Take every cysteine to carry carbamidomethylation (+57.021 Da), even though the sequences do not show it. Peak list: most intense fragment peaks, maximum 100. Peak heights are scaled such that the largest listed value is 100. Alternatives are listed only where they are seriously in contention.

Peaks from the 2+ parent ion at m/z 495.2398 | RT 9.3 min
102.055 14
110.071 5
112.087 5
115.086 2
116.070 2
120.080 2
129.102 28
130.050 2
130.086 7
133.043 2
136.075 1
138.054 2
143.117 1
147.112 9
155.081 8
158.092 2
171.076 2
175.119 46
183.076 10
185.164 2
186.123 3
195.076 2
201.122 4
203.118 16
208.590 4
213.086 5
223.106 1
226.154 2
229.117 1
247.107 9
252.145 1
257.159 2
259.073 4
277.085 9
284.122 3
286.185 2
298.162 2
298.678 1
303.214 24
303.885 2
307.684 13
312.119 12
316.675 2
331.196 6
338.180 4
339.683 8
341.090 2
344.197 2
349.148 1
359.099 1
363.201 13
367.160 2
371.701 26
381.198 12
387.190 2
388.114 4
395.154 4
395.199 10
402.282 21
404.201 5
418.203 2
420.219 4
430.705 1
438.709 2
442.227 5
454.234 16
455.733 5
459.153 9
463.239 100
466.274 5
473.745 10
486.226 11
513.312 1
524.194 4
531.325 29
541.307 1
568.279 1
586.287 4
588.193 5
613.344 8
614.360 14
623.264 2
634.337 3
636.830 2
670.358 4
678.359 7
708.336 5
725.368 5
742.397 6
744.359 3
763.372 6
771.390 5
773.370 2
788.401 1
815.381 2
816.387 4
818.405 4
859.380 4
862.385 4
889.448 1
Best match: [Gln->pyro-Glu]-QAEM[Oxidation]EVKR, probability 0.99
Mods: cyclisation to pyroglutamate on the N-terminus and oxidation on M4 | Calculated mass: 988.4648 Da | Error: +0.3 ppm | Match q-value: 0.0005 | Organism: Homo sapiens | Measured neutral mass: 988.465 Da | Stretches of unproven order: Q1-A2
Annotation: 463.24 [precursor-CH4SO++]; 175.12 [y1]; 531.33 [y4]; 303.21 [y2]; 402.28 [y3]; 614.36 [y5-CH4SO]; 102.06 [Imm-E]; 307.68 [y5-CH4SO++]; 312.12 [b3]; 183.08 [b2]; 395.20 [y6-H2O++]; 459.15 [b4]; 155.08 [a2]; 339.68 [y5++]; 678.36 [y5]; 404.20 [y6++]; 588.19 [b5]; 112.09 [Imm-R-NH3]; 524.19 [b5-CH4SO]; 395.15 [b4-CH4SO]; 284.12 [a3]; 623.26 [b6-CH4SO]; 286.19 [y2-NH3]; 257.16 [y4-H2O++]; 158.09 [y1-NH3]; 513.31 [y4-H2O]

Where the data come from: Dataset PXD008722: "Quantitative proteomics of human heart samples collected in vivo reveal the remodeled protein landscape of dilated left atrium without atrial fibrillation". Material from Homo sapiens was analysed. Sample conditions: material: right atrium biopsy; clinical group: mitral valve regurgitation; fraction: 9. enzyme=trypsin. Recorded with HCD fragmentation (instrument: Q Exactive).